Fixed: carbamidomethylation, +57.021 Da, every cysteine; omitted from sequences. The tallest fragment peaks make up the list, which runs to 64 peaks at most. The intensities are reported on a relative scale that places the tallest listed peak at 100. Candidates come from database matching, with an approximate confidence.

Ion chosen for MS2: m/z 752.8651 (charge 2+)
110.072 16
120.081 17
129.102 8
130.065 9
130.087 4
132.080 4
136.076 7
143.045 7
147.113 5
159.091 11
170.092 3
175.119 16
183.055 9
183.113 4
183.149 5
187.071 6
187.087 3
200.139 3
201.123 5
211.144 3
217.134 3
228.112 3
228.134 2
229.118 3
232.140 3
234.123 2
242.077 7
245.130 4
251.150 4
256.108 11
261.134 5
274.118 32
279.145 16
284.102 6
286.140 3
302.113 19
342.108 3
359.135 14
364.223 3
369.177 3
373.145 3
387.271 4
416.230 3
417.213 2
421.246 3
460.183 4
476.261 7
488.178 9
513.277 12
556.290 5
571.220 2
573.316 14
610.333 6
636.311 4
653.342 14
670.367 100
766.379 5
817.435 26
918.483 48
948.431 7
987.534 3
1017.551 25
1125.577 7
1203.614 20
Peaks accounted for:
| m/z | ion |
|---|---|
| 175.12 | y1 +R |
| 232.14 | y2 +G |
| 476.26 | y4 +PF |
| 573.32 | y5 +P |
| 670.37 | y6 +P |
| 817.44 | y7 +F |
| 918.48 | y8 +T |
| 1017.55 | y9 +V |
| 1203.61 | y11 +GE |
| 302.11 | b2 +N(+0.98)W |
| 359.14 | b3 +G |
| 488.18 | b4 +E |
| 556.29 | y5-NH3 |
| 653.34 | y6-NH3 |
| 284.10 | b2-H2O |
| 342.11 | b3-NH3 |
| 274.12 | a2 |
| 460.18 | a4 |
| 183.11 | internal VT-H2O |
| 187.07 | internal GE |
| 201.12 | internal VT |
| 217.13 | internal FP-CO |
| 229.12 | internal EV |
| 245.13 | internal FP |
| 286.14 | internal GEV |
| 120.08 | F immonium |
| 159.09 | W immonium |
Proposed peptide: N(+0.98)WGEVTFPPPFGR
Probability correct: 98%
Chemical formula: C72H97N17O19; Precursor mass error: +0.7 ppm; Share of listed intensity explained: 68%; Bonds covered: 10 of 12; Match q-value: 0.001; Observed mass: 1503.716 Da

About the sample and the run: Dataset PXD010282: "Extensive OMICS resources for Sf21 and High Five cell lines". Organisms in this study: Spodoptera frugiperda and Trichoplusia ni. Recorded for this sample: strain: Sf21; material: cells; extract: tryptic peptides, high pH reversed-phase prefractionated; method: MaxQuant Andromeda peak list, HCD FTMS. Digest: trypsin. The peak lists were processed by MaxQuant, which moves fragments of known charge to their 1+ m/z.